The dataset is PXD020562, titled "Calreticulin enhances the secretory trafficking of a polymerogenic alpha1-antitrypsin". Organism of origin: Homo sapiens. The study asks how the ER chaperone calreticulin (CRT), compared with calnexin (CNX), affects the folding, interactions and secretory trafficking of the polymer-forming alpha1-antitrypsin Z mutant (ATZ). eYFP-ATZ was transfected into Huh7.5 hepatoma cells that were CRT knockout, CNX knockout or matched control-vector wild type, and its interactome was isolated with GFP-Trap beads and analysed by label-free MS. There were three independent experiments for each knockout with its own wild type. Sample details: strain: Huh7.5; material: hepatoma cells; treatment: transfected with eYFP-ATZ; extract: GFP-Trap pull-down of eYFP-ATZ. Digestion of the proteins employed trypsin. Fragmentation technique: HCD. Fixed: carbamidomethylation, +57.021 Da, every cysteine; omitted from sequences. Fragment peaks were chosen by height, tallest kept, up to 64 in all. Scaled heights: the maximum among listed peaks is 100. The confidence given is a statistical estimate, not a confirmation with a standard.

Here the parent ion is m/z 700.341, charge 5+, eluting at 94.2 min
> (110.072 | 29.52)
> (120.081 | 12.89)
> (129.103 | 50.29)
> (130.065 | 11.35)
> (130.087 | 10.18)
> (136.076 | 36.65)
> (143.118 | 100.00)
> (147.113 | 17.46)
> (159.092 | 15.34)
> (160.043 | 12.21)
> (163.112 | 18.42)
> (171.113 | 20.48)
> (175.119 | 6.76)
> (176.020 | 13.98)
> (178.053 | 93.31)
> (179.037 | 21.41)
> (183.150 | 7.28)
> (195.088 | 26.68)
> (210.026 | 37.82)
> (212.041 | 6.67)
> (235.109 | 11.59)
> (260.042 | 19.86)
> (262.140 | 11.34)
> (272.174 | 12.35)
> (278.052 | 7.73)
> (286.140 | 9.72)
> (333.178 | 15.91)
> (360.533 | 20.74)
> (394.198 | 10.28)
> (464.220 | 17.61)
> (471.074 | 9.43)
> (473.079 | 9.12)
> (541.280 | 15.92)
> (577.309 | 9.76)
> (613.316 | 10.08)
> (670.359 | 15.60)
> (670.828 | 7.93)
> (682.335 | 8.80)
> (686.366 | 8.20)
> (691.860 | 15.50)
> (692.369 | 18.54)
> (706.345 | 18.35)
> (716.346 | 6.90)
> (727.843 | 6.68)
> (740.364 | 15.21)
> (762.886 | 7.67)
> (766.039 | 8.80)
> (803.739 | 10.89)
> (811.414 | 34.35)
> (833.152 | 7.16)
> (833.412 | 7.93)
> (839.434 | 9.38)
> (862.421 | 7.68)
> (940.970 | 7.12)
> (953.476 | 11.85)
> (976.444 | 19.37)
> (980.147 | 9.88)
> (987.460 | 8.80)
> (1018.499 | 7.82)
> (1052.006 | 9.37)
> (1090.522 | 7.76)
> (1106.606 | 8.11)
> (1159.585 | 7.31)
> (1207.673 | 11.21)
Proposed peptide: GIDFKEDGNILGHKLEYNYNSHNVYIMADK
Reliability: secure, 99%
Lower-ranked matches: nothing close
Mods: none; Elemental formula: C156H233N41O49S; Monoisotopic mass: 3496.6722 Da; Intensity explained: 42%; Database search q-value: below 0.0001; Taxon: Aequorea victoria; Neutral mass: 3496.669 Da; Order not shown by the fragments: G1-I2, F4-N9, G12-K14, L15-N18, Y19-S21
Peak assignments: 110.072 immonium H | 120.081 immonium F | 129.103 y1-H2O | 130.087 y1-NH3 | 136.076 immonium Y | 143.118 a2 | 147.113 y1 | 171.113 b2 | 262.140 y2 | 286.140 b3 | 333.178 y3 | 464.220 y4 | 577.309 y5 | 727.843 y12^2 | 740.364 y6 | 762.886 b14^2 | 766.039 y19^3 | 803.739 y20^3 | 839.434 y7 | 953.476 y8 | 976.444 b9 | 987.460 y16^2 | 1090.522 y9